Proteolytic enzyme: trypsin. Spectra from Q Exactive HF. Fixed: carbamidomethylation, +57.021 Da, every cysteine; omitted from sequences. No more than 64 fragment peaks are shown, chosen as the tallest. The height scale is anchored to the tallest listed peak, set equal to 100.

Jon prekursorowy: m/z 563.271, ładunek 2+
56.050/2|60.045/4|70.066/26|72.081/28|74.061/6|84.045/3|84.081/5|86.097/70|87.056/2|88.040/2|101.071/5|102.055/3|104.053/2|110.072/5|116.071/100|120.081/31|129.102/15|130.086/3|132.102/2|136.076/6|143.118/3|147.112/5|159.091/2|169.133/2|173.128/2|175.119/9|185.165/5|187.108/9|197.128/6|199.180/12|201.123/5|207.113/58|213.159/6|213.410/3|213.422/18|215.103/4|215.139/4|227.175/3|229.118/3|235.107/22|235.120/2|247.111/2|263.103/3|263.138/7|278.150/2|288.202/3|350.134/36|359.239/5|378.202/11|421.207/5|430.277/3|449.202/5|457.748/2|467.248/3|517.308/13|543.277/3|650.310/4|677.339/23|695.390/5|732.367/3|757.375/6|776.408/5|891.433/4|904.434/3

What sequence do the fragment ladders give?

The precursor appears at m/z 563.271 with charge 2+; its neutral mass is 1124.527 Da.

From a start of water plus a proton (19.018), the y ions read from the C-terminal end:
y1 175.119: +156.101 = R
y2 288.202: +113.083 = L/I
y3 359.239: +71.037 = A
y4 430.277: +71.038 = A
y5 517.308: +87.031 = S
y6 677.339: +160.031 = C(+57.02)
y7 776.408: +99.069 = V
y8 891.433: +115.025 = D
Between the last y ion and the whole peptide (MH+): 234.10 = maybe A + Y, or F + S, or H + P; order not shown

b-ion series, N-terminus onward, starting at 1.007 (a proton):
b2 235.107: +234.100 = maybe A + Y, or F + S, or H + P; order not shown
b3 350.134: +115.027 = D
b4 449.202: +99.068 = V

Together the steps give <234.100>DVCSAALR, with each open stretch written as its mass. L = Leu or Ile.

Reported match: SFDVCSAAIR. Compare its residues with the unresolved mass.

SF accounts for the 234.100 gap (calc. 234.100).
The whole peptide comes to 1124.528 Da, against 1124.527 measured.

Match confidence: 99%
Annotation:
a1 60.045
imm V 72.081
imm L/I 86.097
imm D 88.040
imm F 120.081
y1 175.119
internal-DV-CO 187.108
a2 207.113
internal-DV 215.103
b2 235.107
internal-FD 263.103
y2 288.202
b3 350.134
y3 359.239
a4 421.207
y4 430.277
b4 449.202
y5 517.308
y6 677.339
y7 776.408
y8 891.433